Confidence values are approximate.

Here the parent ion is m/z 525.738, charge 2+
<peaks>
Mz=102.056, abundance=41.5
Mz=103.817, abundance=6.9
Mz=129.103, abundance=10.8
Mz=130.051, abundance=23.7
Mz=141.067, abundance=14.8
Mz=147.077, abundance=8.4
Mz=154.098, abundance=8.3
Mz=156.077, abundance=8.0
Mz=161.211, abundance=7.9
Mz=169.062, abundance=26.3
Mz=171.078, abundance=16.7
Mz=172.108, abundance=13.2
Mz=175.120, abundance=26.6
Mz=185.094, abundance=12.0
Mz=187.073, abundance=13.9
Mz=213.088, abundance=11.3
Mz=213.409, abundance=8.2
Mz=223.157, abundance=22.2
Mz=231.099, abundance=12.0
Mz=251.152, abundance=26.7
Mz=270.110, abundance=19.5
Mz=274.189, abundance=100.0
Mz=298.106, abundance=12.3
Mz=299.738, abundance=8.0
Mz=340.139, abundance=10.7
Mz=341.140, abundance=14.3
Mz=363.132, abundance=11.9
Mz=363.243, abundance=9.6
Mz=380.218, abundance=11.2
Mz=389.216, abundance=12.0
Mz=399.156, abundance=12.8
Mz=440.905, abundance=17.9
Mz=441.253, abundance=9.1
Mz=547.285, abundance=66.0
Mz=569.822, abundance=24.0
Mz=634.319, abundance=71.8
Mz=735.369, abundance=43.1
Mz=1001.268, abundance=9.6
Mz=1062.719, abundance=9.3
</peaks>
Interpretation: EGETSGTDVR
Match confidence: confident
Other possibilities: n/a
Molecular formula: C40H67N13O20; Bond coverage: 7 of 9; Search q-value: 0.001; Neutral mass: 1049.461 Da; Order not shown by the fragments: E1-G2, G6-T7
Marked peaks: {"y1": 175.120, "y2": 274.189, "y3": 389.216, "y5": 547.285, "y6": 634.319, "y7": 735.369, "b2": 187.073, "b2-18": 169.062, "b3-18": 298.106, "b4-18": 399.156, "a1": 102.056, "int ET-18": 213.088, "int ET": 231.099}

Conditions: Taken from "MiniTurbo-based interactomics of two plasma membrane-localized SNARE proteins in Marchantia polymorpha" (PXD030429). This one is from Marchantia polymorpha. The protein sample was treated with trypsin for digestion. Fragment spectra were generated by HCD and measured on Q Exactive.